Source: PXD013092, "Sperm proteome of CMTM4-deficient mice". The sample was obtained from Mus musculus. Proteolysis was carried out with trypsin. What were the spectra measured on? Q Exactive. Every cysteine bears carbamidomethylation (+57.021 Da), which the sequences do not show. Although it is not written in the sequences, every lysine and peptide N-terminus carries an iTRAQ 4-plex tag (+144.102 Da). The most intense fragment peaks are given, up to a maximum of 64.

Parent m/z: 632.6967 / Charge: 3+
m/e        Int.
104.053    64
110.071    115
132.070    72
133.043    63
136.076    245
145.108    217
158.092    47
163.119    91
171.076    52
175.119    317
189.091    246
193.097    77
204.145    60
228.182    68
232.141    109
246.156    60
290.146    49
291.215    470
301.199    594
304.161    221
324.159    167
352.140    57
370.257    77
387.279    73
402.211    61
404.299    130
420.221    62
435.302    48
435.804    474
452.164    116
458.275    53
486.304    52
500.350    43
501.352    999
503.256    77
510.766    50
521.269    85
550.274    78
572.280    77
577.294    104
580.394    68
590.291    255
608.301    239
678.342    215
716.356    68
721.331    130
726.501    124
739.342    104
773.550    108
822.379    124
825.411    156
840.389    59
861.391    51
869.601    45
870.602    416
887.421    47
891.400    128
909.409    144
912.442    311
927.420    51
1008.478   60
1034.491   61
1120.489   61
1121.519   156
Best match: SSTTSMTSVPKPLK
Reliability: 99%
Mass error: -4.2 ppm
Matched intensity: 51%
Cleavages seen: 12 of 13
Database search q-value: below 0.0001
Organism: Mus musculus
Observed mass: 1895.068 Da
Assignments:
y3 501.352
y5^2 435.804
y1 291.215
y5 870.602
b5-H2O 590.291
b5 608.301
whole tag 145.108
b8-H2O 909.409
b6-H2O 721.331
y2 404.299
b7-H2O 822.379
b1 232.141
y4 773.550
b6 739.342
b4 521.269
b4-H2O 503.256
int(PK) 370.257
y4^2 387.279
int(PKPL) 580.394
immonium M 104.053
b3 420.221
b3-H2O 402.211
a1 204.145
b9-H2O 1008.478
b7 840.389
b8 927.420